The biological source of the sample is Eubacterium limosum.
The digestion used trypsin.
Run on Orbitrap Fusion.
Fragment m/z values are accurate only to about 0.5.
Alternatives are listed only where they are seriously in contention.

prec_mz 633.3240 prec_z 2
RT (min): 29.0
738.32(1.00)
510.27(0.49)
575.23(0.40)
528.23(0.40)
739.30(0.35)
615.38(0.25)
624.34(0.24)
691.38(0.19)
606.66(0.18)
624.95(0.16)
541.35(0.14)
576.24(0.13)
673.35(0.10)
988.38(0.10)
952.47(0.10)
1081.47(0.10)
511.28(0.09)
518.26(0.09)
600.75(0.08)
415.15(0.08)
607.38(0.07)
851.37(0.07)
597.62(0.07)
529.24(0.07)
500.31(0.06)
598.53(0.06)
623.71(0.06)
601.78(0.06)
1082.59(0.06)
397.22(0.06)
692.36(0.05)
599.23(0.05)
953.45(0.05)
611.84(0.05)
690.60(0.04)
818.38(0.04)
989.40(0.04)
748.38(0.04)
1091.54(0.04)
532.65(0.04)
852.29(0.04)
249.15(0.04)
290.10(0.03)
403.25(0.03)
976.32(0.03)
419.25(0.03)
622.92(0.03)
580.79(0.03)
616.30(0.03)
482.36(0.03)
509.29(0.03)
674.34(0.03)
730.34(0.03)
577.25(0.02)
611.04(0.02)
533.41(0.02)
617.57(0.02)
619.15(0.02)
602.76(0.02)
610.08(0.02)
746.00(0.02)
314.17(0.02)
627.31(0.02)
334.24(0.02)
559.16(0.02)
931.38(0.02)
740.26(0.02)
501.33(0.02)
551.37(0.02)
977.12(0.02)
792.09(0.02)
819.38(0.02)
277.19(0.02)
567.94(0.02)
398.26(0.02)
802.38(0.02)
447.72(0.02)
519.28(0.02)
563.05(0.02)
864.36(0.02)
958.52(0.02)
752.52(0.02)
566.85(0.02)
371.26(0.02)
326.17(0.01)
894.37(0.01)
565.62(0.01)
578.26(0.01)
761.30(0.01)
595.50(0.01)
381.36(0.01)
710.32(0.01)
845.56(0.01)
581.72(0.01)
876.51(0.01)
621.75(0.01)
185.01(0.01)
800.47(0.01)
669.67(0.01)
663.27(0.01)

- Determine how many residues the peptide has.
  Its length is 11 residues.

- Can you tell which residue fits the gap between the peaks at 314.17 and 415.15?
  A gap of 100.98 fits threonine (T), residue mass 101.05.

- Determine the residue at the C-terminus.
  Arginine, i.e. R.

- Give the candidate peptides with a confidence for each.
  AIETIYGDIDR [near certain, 99%]

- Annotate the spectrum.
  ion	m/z
y(2)	290.10
b(3)	314.17
b(4)-18	397.22
b(4)-18 M+1	398.26
y(3)	403.25
b(4)	415.15
b(5)-18	510.27
b(5)-18 M+1	511.28
y(4)	518.26
y(4) M+1	519.28
b(5)	528.23
b(5) M+1	529.24
y(9)(2+)	541.35
y(5)	575.23
y(5) M+1	576.24
prec-18(2+)	624.34
b(6)-18	673.35
b(6)-18 M+1	674.34
b(6)	691.38
b(6) M+1	692.36
b(7)-18	730.34
y(6)	738.32
y(6) M+1	739.30
b(7)	748.38
y(7)	851.37
y(7) M+1	852.29
y(8)	952.47
y(8) M+1	953.45
y(9)	1081.47
y(9) M+1	1082.59
b(10)	1091.54

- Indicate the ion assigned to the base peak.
  m/z 738.32 is due to y(6), that is, the last 6 residues (YGDIDR), charge 1+.

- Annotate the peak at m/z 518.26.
  The peak at m/z 518.26 belongs to y(4), i.e. the last 4 residues (DIDR), charge 1+.

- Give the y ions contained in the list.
  y2, y3, y4, y5, y6, y7, y8 and y9.